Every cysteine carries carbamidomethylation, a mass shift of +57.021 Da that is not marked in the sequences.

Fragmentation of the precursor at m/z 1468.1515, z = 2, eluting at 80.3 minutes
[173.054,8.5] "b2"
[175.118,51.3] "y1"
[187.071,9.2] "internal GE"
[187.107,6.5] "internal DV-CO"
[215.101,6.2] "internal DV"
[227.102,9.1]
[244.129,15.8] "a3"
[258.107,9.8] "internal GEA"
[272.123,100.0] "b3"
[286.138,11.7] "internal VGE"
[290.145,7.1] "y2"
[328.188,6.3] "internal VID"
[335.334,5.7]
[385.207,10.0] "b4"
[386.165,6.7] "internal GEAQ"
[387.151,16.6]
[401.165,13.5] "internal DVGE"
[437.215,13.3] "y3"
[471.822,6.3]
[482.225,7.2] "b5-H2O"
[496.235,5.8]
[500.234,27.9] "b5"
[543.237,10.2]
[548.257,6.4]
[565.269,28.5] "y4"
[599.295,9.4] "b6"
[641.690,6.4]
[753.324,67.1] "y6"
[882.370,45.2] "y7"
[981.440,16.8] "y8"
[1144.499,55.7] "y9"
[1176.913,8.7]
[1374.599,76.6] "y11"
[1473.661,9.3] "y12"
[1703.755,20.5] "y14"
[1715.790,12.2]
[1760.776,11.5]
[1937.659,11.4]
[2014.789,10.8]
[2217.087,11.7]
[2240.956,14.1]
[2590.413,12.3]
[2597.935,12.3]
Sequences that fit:
  DGVIDVGEAQTM(ox)ETVTEYVEGMQFDR (confidence 99%)
Chemical formula: C123H191N31O48S2
Calculated monoisotopic mass: 2934.2899 Da
Precursor error: -0.5 ppm
Explained intensity: 79%
Protein match: Chaperonin GroEL (groEL, A0AA87TFM2)
Location: 171-196

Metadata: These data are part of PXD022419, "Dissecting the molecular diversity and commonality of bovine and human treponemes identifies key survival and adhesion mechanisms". Digested with trypsin. Instrument: Q Exactive.